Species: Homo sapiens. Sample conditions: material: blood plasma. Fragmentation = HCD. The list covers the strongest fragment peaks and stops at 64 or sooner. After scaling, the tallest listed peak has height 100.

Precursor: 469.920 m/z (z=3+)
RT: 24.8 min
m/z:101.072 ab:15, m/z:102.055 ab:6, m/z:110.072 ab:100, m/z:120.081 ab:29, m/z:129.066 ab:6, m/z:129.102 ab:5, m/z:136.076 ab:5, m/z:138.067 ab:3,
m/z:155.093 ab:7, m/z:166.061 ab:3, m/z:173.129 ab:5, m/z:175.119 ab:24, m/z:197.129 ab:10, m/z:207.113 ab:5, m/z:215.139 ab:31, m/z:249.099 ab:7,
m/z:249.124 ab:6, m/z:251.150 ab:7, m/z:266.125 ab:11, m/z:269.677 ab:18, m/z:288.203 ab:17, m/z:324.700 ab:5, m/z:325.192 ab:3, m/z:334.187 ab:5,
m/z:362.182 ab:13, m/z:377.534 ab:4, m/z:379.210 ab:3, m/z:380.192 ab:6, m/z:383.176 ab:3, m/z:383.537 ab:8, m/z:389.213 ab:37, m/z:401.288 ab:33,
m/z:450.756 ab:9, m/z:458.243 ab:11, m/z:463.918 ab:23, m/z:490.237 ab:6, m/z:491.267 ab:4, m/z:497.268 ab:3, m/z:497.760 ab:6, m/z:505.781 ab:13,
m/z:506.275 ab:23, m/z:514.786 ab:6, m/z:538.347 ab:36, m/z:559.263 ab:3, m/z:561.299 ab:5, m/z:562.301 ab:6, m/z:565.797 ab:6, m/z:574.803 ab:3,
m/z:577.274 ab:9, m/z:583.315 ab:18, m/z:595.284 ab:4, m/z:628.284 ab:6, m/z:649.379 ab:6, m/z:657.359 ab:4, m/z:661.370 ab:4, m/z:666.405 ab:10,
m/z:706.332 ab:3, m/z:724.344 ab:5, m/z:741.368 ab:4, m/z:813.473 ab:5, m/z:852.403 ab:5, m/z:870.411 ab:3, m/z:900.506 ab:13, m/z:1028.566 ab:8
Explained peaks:
y1+ +R	175.119
y2+ +L	288.203
y3+ +L	401.288
y4+ +H	538.347
y4++	269.677
y5+ +Q	666.405
y6+ +F	813.473
y7+ +S	900.506
y7++	450.756
y8+ +Q	1028.566
y8++	514.786
y9++ +H	583.315
y9+++	389.213
b3+ +EIH	380.192
b5+ +QS	595.284
b7+ +FQ	870.411
y5-NH3+	649.379
y5-NH3++	325.192
y8-H2O++	505.781
y8-NH3++	506.275
y9-NH3++	574.803
b3-H2O+	362.182
b4-H2O+	490.237
b5-H2O+	577.274
b6-H2O+	724.344
b7-H2O+	852.403
a1+	102.055
a2+	215.139
precursor-H2O+++	463.918
int IH	251.150
int HQ	266.125
int IHQ	379.210
imm(Q)	101.072
imm(H)	110.072
imm(F)	120.081
Match: EIHQSFQHLLR, 90%
Elemental formula: C63H98N20O17 | Bond coverage: 9 of 10